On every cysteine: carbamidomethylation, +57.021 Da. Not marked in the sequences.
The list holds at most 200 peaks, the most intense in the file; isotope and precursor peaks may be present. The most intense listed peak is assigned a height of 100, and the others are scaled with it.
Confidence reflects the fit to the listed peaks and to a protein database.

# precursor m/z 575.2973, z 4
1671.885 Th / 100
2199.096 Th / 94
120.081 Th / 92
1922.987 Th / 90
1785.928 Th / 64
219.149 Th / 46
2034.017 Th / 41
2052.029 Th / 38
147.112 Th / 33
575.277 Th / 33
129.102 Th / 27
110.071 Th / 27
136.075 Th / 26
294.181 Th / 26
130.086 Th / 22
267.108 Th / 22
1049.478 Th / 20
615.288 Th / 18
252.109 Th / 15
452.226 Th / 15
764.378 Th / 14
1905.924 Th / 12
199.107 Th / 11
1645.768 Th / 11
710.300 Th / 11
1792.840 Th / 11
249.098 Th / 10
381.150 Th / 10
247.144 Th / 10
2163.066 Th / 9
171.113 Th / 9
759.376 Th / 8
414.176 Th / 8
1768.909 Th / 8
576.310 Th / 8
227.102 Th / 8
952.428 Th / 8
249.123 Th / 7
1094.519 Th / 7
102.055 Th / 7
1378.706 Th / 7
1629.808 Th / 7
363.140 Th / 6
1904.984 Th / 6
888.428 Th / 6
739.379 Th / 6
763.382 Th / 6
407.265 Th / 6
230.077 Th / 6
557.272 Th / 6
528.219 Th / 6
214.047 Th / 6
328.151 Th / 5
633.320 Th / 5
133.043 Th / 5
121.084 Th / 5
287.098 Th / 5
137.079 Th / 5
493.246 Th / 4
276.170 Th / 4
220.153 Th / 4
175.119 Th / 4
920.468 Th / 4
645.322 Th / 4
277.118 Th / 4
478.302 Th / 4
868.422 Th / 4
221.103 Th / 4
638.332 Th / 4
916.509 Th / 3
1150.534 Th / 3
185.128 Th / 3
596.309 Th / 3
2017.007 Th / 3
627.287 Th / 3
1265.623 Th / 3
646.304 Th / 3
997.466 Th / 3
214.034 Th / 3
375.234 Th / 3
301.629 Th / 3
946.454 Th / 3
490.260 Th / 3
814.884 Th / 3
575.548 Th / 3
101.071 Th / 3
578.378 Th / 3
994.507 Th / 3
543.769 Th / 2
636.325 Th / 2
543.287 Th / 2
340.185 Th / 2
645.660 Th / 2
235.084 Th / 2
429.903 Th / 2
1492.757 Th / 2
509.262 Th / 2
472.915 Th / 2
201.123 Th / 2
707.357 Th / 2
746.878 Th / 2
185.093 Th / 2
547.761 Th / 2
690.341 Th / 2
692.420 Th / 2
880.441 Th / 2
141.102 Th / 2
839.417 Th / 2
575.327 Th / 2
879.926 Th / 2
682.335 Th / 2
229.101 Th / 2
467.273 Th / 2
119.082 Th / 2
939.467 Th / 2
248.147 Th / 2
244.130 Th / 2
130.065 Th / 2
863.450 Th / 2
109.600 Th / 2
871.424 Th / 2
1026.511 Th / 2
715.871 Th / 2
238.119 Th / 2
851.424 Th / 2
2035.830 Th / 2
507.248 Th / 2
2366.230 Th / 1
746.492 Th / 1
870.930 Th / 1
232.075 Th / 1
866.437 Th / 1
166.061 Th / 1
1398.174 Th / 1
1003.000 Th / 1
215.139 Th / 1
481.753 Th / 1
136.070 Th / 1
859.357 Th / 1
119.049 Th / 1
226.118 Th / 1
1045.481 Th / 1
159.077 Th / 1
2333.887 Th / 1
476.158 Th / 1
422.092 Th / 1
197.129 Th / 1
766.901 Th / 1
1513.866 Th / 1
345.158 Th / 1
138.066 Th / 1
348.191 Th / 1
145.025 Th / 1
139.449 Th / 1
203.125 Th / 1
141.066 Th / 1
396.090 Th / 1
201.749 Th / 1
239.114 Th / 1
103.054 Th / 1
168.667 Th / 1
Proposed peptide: VFEHNPVRPKPEETCALFK
Estimated probability: 99%
Elemental formula: C104H160N28O29S
Matched intensity: 68%
Cleavages seen: 15 of 18
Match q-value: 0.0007
Neutral mass: 2297.160 Da
Stretches of unproven order: P6-R8, P9-K10
Assigned peaks: 1671.885 (y14); 2199.096 (y18); 120.081 (imm F); 1922.987 (y16); 1785.928 (y15); 219.149 (a2); 2034.017 (y17-H2O); 2052.029 (y17); 147.112 (y1); 129.102 (y1-H2O); 110.071 (imm H); 294.181 (y2); 130.086 (y1-NH3); 267.108 (internal-EH); 252.109 (internal-HN); 199.107 (internal-PE-CO); 249.098 (internal-EH-H2O); 381.150 (internal-EHN); 247.144 (b2); 414.176 (internal-FEH); 1768.909 (y15-NH3); 227.102 (internal-PE); 249.123 (internal-FE-CO); 1094.519 (y9); 102.055 (imm E); 363.140 (internal-EHN-H2O); 1904.984 (y16-H2O); 739.379 (y6); 407.265 (y3); 528.219 (internal-FEHN); 133.043 (imm C(cam)); 121.084 (imm F M+1); 276.170 (y2-H2O); 220.153 (a2 M+1); 277.118 (internal-FE); 478.302 (y4); 868.422 (y7); 638.332 (y5); 185.128 (internal-AL); 627.287 (b5); 997.466 (y8); 946.454 (b16++); 490.260 (b8++); 578.378 (internal-PVRPK); 547.761 (y9++); 682.335 (internal-PKPEET); 467.273 (internal-NPVR); 248.147 (b2 M+1); 1026.511 (y17++); 232.075 (internal-CA); 1003.000 (b17++); 197.129 (internal-PV); 345.158 (internal-CAL); 348.191 (a3); 239.114 (internal-EH-CO)

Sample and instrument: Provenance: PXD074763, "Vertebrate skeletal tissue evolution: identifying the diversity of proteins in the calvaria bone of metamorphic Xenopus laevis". Species sampled: Xenopus laevis. The sample: material: calvaria bone (frontoparietal); time: stage NF60 (metamorphic tadpole). Cleaved with trypsin. The mass spectrometer used for acquisition was Q Exactive HF-X. The peak lists were processed by MaxQuant, which moves fragments of known charge to their 1+ m/z.